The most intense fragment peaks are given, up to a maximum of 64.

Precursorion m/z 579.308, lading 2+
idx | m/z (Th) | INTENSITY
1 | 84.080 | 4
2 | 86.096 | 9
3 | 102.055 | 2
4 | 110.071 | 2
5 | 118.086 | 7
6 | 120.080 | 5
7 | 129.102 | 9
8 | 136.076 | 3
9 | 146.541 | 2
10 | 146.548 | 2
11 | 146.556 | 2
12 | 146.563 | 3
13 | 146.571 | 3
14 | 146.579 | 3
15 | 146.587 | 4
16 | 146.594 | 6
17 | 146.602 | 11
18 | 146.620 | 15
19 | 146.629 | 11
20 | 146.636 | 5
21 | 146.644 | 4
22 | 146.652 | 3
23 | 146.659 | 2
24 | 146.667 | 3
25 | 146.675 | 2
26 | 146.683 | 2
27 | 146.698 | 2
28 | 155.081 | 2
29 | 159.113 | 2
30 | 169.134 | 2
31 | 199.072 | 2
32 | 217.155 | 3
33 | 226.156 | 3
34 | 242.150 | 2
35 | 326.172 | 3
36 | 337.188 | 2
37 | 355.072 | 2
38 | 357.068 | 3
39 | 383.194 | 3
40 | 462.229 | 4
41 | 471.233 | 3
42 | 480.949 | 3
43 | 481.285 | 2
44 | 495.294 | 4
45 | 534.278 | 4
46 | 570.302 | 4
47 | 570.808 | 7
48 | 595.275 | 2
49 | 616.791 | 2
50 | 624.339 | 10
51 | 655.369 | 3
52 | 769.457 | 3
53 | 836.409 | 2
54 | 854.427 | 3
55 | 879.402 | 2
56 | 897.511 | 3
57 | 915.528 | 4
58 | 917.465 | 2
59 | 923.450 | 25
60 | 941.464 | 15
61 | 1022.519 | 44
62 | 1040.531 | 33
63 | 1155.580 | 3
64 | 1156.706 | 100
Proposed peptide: LQGPVETESVV (confidence 0.99)
Chemical formula: C50H84N12O19
Explained intensity: 39%
Protein match: Solute carrier family 45 member 4 (SLC45A4, Q5BKX6)
Location: 758-768
Protein's organism: Homo sapiens
Precursor neutral mass: 1156.601 Da
Order not fixed by the main ion series: L1-Q2, G3-V5, T7-E8
Fragment assignments: 86.096 -> immonium L/I, 102.055 -> immonium E, 118.086 -> y_1+, 217.155 -> y_2+, 242.150 -> b_2+, 326.172 -> internal PVE, 383.194 -> internal GPVE, 495.294 -> b_5+, 534.278 -> y_5+, 570.302 -> precursor-H2O++, 624.339 -> b_6+, 836.409 -> b_8-H2O+, 854.427 -> b_8+, 923.450 -> b_9-H2O+, 941.464 -> b_9+, 1022.519 -> b_10-H2O+, 1040.531 -> b_10+

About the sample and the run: The sample is from Homo sapiens. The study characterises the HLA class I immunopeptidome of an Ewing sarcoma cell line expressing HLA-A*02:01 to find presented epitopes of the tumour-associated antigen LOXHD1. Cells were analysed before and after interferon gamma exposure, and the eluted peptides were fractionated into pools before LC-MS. The sample: run type: fraction series; strain: SK-N-MC expressing HLA-A*02:01; material: cells; health: Ewing sarcoma; treatment: untreated; extract: HLA class I peptides (bb7.2 immunoprecipitation); fraction: 6. The peptides under study were measured in the absence of a protease digestion step. Instrument of acquisition: Orbitrap Fusion.